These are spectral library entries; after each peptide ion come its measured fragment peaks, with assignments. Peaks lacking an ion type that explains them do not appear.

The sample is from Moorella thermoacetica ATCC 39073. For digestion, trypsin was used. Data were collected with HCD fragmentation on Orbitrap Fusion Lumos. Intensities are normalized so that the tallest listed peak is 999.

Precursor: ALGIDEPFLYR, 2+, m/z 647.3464
Mz: 120.08 | ab: 43 | id: F immonium
Mz: 136.08 | ab: 31 | id: Y immonium
Mz: 143.12 | ab: 215 | id: int LG-CO
Mz: 157.13 | ab: 578 | id: a2
Mz: 158.09 | ab: 12 | id: y1-NH3
Mz: 171.11 | ab: 53 | id: int LG
Mz: 175.12 | ab: 110 | id: y1
Mz: 185.13 | ab: 242 | id: b2
Mz: 217.08 | ab: 13 | id: int DE-CO
Mz: 217.13 | ab: 12 | id: int PF-CO
Mz: 229.12 | ab: 14 | id: int ID
Mz: 242.15 | ab: 338 | id: b3
Mz: 245.08 | ab: 54 | id: int DE
Mz: 245.13 | ab: 27 | id: int PF
Mz: 284.20 | ab: 11 | id: int LGI
Mz: 286.14 | ab: 81 | id: int GID
Mz: 321.16 | ab: 17 | id: y2-NH3
Mz: 327.24 | ab: 120 | id: a4
Mz: 338.18 | ab: 83 | id: y2
Mz: 348.20 | ab: 53 | id: y5²⁺
Mz: 355.23 | ab: 17 | id: b4
Mz: 358.21 | ab: 28 | id: int PFL
Mz: 399.22 | ab: 17 | id: int LGID
Mz: 415.18 | ab: 12 | id: int GIDE
Mz: 434.24 | ab: 17 | id: y3-NH3
Mz: 451.27 | ab: 33 | id: y3
Mz: 470.26 | ab: 10 | id: b5
Mz: 598.33 | ab: 43 | id: y4
Mz: 695.39 | ab: 842 | id: y5
Mz: 806.42 | ab: 68 | id: y6-H2O
Mz: 824.43 | ab: 439 | id: y6
Mz: 921.44 | ab: 30 | id: y7-H2O
Mz: 922.43 | ab: 23 | id: y7-NH3
Mz: 938.49 | ab: 21 | id: b9-H2O
Mz: 939.46 | ab: 999 | id: y7
Mz: 1052.55 | ab: 129 | id: y8
Mz: 1091.55 | ab: 22 | id: y9-H2O
Mz: 1092.54 | ab: 11 | id: y9-NH3
Mz: 1109.56 | ab: 982 | id: y9
P(correct): 0.99

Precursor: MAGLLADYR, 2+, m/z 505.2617
Mz: 136.08 | ab: 166 | id: Y immonium
Mz: 143.12 | ab: 97 | id: int GL-CO
Mz: 157.13 | ab: 275 | id: int LA-CO
Mz: 158.09 | ab: 33 | id: y1-NH3
Mz: 171.11 | ab: 41 | id: int GL
Mz: 175.09 | ab: 443 | id: a2
Mz: 175.12 | ab: 207 | id: y1
Mz: 185.13 | ab: 130 | id: int LA
Mz: 187.07 | ab: 38 | id: int AD
Mz: 199.18 | ab: 95 | id: int LL-CO
Mz: 203.09 | ab: 335 | id: b2
Mz: 227.18 | ab: 30 | id: int LL
Mz: 242.15 | ab: 171 | id: int AGL
Mz: 260.11 | ab: 457 | id: b3
Mz: 284.20 | ab: 32 | id: int GLL
Mz: 300.16 | ab: 32 | id: int LAD
Mz: 321.16 | ab: 53 | id: y2-NH3
Mz: 338.18 | ab: 999 | id: y2
Mz: 345.20 | ab: 178 | id: a4
Mz: 355.24 | ab: 35 | id: int AGLL
Mz: 373.19 | ab: 70 | id: b4
Mz: 453.21 | ab: 74 | id: y3
Mz: 507.22 | ab: 32 | id: y4-NH3
Mz: 524.25 | ab: 323 | id: y4
Mz: 637.33 | ab: 665 | id: y5
Mz: 750.41 | ab: 143 | id: y6
Mz: 807.44 | ab: 970 | id: y7
Mz: 878.48 | ab: 554 | id: y8
P(correct): 0.99

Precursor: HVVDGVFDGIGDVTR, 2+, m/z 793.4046
Mz: 110.07 | ab: 431 | id: H immonium
Mz: 120.08 | ab: 42 | id: F immonium
Mz: 158.09 | ab: 38 | id: y1-NH3
Mz: 175.12 | ab: 175 | id: y1
Mz: 209.14 | ab: 999 | id: a2
Mz: 237.13 | ab: 690 | id: b2
Mz: 272.13 | ab: 40 | id: int VDG
Mz: 318.19 | ab: 220 | id: b3-H2O
Mz: 336.20 | ab: 75 | id: b3
Mz: 371.19 | ab: 38 | id: int VVDG
Mz: 375.24 | ab: 159 | id: y3
Mz: 451.23 | ab: 62 | id: b4
Mz: 480.26 | ab: 90 | id: a5
Mz: 508.25 | ab: 47 | id: b5
Mz: 547.28 | ab: 45 | id: y5
Mz: 579.32 | ab: 38 | id: a6
Mz: 607.32 | ab: 30 | id: b6
Mz: 717.39 | ab: 376 | id: y7
Mz: 784.89 | ab: 52 | id: parent-NH3²⁺
Mz: 979.49 | ab: 111 | id: y9
Mz: 1135.57 | ab: 157 | id: y11
Mz: 1250.61 | ab: 103 | id: y12
Mz: 1332.66 | ab: 36 | id: y13-NH3
Mz: 1349.67 | ab: 169 | id: y13
P(correct): 0.99

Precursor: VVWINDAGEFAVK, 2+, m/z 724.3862
Mz: 120.08 | ab: 232 | id: F immonium
Mz: 129.10 | ab: 232 | id: y1-H2O
Mz: 130.09 | ab: 118 | id: y1-NH3
Mz: 147.11 | ab: 218 | id: y1
Mz: 159.09 | ab: 999 | id: W immonium
Mz: 171.15 | ab: 434 | id: a2
Mz: 199.14 | ab: 198 | id: b2
Mz: 229.16 | ab: 80 | id: y2-NH3
Mz: 240.10 | ab: 114 | id: int AGE-H2O
Mz: 244.09 | ab: 93 | id: int DAG
Mz: 246.18 | ab: 91 | id: y2
Mz: 258.11 | ab: 165 | id: int AGE
Mz: 317.22 | ab: 141 | id: y3
Mz: 385.23 | ab: 249 | id: b3
Mz: 447.26 | ab: 82 | id: y4-NH3
Mz: 464.29 | ab: 105 | id: y4
Mz: 650.35 | ab: 197 | id: y6
Mz: 721.39 | ab: 395 | id: y7
Mz: 836.42 | ab: 265 | id: y8
Mz: 933.43 | ab: 161 | id: y9-NH3
Mz: 950.46 | ab: 749 | id: y9
Mz: 1063.54 | ab: 361 | id: y10
Mz: 1249.63 | ab: 183 | id: y11
P(correct): 0.99